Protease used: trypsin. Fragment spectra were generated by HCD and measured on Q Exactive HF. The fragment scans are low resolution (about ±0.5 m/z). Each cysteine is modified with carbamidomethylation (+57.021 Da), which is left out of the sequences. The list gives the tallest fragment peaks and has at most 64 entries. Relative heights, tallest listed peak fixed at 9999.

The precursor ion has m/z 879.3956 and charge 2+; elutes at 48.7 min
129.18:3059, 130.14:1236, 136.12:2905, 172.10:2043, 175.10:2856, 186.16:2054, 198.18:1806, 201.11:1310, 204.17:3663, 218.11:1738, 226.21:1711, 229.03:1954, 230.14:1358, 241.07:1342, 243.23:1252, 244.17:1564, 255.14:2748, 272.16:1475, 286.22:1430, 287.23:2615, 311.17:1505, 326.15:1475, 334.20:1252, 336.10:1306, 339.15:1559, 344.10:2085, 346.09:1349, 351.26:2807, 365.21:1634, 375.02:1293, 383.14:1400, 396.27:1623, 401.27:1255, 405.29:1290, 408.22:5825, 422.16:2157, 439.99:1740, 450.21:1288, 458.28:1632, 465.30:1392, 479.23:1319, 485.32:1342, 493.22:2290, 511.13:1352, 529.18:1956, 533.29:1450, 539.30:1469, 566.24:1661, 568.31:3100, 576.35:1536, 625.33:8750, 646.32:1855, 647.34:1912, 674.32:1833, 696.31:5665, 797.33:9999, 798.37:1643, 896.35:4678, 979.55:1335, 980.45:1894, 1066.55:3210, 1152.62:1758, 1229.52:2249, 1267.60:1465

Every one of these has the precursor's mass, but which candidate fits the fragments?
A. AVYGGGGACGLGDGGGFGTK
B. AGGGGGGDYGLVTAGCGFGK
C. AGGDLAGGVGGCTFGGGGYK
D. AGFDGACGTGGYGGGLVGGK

(B)
Compare the matched b and y ions: 2 for A, 15 for B, 3 for C and 2 for D.

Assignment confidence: 0.99
Annotation: y2 +GK (204.17), y3 +F (351.26), y4 +G (408.22), y5 +C (568.31), y6 +G (625.33), y7 +A (696.31), y8 +T (797.33), y9 +V (896.35), y11 +GL (1066.55), y12 +Y (1229.52), b2 +AG (129.18), b4 +GG (243.23), b8 (529.18), y3-17 (334.20), b6-18 (339.15), b7-18 (396.27), b8-18 (511.13), b9-18 (674.32), a5 (272.16), b3 or y2-18 (186.16), immonium Y (136.12), y8 isotope (798.37)